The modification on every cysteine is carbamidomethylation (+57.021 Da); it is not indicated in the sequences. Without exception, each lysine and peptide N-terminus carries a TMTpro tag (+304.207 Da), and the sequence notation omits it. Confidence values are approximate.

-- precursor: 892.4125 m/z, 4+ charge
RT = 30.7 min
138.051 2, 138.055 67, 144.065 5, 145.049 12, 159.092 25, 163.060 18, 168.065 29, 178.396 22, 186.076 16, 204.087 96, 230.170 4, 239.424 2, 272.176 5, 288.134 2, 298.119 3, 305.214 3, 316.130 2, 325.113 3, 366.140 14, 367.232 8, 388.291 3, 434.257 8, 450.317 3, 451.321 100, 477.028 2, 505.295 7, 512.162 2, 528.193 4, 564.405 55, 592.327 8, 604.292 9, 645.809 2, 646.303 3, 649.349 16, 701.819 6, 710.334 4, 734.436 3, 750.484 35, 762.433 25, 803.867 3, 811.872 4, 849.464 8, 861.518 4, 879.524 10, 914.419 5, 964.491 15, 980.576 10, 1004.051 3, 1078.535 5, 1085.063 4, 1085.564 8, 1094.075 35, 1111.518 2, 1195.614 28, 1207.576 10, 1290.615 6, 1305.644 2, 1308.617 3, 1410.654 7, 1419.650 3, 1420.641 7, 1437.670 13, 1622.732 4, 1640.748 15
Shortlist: {"EASGLSDN[+1378.4757]ETEWLK picked at isotope +1": "highly likely, 90%"}
Modifications: an N-glycan of composition HexNAc2Hex6 on N8; Molecular formula: C135[13C]14H239N21[15N]4O73; Share of listed intensity explained: 81%; Protein: Lysophospholipase 1 (PLB1, P39105); Residues: 45-58; Species: Saccharomyces cerevisiae; Measured neutral mass: 3565.621 Da (M+1 peak); Order not fixed by the main ion series: none
Explained peaks:
y1 451.321
y2 564.405
y3 750.484
y4 879.524
y5 980.576
b1 434.257
b2 505.295
b3 592.327
b4 649.349
b5 762.433
b6 849.464
b7 964.491
b8 1078.535
b9 1207.576
b10 1308.617
b11 1437.670
y3-NH3++ 367.232
y4-H2O 861.518
b10-H2O 1290.615
b11-H2O 1419.650
b11-NH3 1420.641
a5 734.436
ox HexNAc fragment 138.055
ox HexNAc fragment 144.065
ox HexNAc-2H2O 168.065
ox HexNAc-H2O 186.076
ox HexNAc 204.087
ox HexHexNAc 366.140
ox Hex2HexNAc 528.193
Y0++ 1094.075
Y1++ 1195.614
int. EW-CO 288.134
int. EW-H2O 298.119
int. EW 316.130
imm. W 159.092
cleaved tag 305.214

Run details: The sample under study is from Saccharomyces cerevisiae. Cells harvested by centrifugation, rinsed with 20% TCA, digested, TMT-labelled and multiplexed; proteome and phosphopeptide-enriched fractions analysed on Orbitrap Fusion Lumos and Orbitrap Eclipse. Sample details: strain: W303; material: cells; genotype: wild type; medium: YEPD (yeast extract, peptone, glucose); method: TMT isobaric labelling. Digest: trypsin. Fragmentation method: HCD.